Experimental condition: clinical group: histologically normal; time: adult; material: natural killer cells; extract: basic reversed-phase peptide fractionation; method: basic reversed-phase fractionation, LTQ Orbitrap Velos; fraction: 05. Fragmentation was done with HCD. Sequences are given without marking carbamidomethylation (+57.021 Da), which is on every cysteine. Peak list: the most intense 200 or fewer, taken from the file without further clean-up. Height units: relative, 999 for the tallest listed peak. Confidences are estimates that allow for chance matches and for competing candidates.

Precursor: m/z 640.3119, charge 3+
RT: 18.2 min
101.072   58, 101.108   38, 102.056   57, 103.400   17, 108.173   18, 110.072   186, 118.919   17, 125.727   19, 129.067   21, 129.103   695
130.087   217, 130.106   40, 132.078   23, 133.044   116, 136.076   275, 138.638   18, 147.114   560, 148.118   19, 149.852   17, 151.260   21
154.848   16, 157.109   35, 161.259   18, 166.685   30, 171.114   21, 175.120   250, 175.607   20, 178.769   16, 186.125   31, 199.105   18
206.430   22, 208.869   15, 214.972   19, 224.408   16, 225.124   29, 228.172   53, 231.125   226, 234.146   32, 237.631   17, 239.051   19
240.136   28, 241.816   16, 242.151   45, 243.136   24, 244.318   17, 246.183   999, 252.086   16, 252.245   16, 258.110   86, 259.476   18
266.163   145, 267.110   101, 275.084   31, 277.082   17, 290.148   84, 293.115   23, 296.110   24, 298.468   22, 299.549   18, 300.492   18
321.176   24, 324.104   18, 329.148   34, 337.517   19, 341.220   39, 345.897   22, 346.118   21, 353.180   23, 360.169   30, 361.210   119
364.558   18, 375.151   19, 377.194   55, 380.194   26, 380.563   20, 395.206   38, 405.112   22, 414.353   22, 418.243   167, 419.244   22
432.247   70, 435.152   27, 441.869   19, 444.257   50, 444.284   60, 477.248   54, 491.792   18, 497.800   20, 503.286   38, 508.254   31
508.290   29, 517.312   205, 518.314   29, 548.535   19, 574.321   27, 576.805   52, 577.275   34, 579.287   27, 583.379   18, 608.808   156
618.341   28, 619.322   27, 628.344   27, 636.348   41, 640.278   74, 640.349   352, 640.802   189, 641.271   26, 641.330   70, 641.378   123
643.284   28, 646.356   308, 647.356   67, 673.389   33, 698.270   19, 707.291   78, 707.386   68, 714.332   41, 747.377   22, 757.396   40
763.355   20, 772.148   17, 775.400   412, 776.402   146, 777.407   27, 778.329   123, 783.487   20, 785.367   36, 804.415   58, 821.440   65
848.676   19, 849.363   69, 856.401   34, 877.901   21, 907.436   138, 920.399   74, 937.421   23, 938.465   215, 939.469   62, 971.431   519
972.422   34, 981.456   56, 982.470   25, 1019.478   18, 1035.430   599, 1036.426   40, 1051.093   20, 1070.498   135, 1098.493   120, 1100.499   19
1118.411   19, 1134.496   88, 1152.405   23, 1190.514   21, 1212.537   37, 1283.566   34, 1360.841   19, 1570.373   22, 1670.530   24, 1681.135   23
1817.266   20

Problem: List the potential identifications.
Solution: KHELQANCYEEVKDR
Assignment confidence: very high, 99%
Close rivals: n/a

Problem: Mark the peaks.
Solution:
775.400,y6+
646.356,y5+
136.076,immonium Y
175.120,y1+
938.465,y7+
517.312,y4+
110.072,immonium H
418.243,y3+
776.402,y6+ isotope
266.163,b2+
1098.493,y8+
133.044,immonium C(cam)
290.148,y2+
707.386,b6+
647.356,y5+ isotope
939.469,y7+ isotope
101.072,immonium Q
102.056,immonium E
981.456,b8+
377.194,b3-H2O+
636.348,b5+
101.108,a1+
395.206,b3+
1212.537,y9+
157.109,y1-H2O+
1283.566,y10+
508.254,int(HELQ)
508.290,b4+
518.314,y4+ isotope
618.341,b5-H2O+
628.344,y5-H2O+
619.322,b5-NH3+
777.407,y6+ 2nd isotope
380.194,int(HEL)
419.244,y3+ isotope
346.118,int(ANC)

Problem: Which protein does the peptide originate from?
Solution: Cofilin-1 (CFL1, P23528), residues 132 to 146.